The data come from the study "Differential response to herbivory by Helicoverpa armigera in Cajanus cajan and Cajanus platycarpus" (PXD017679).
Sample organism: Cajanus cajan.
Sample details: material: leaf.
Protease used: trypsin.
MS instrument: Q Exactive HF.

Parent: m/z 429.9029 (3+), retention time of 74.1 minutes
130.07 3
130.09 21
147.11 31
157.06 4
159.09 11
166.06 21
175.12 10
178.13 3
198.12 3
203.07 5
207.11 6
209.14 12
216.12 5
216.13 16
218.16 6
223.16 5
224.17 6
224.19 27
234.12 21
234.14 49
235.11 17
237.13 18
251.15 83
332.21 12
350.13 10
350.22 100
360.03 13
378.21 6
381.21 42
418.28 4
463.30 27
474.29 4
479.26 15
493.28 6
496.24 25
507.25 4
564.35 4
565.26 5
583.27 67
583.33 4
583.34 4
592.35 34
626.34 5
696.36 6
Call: IHVLELSDFSK (0.99)
Mods: none
Elemental formula: C59H94N14O18
Precursor error: -0.1 ppm
Backbone bonds with an ion: 9 of 10
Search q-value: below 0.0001
Protein match: Ribosomal RNA small subunit methyltransferase G (KK1_018808, A0A151TAZ8)
Taxon: Cajanus cajan
Measured neutral mass: 1286.687 Da
Identified fragments: 147.11 y1 | 234.14 y2 | 381.21 y3 | 496.24 y4 | 583.27 y5 | 696.36 y6 | 251.15 b2 | 350.22 b3 | 463.30 b4 | 592.35 b5 | 130.09 y1-NH3 | 216.13 y2-H2O | 565.26 y5-H2O | 332.21 b3-H2O | 223.16 a2 | 564.35 a5 | 203.07 internal SD | 207.11 internal FS-CO | 209.14 internal HV-CO | 235.11 internal FS | 237.13 internal HV | 350.13 internal SDF | 479.26 internal HVLE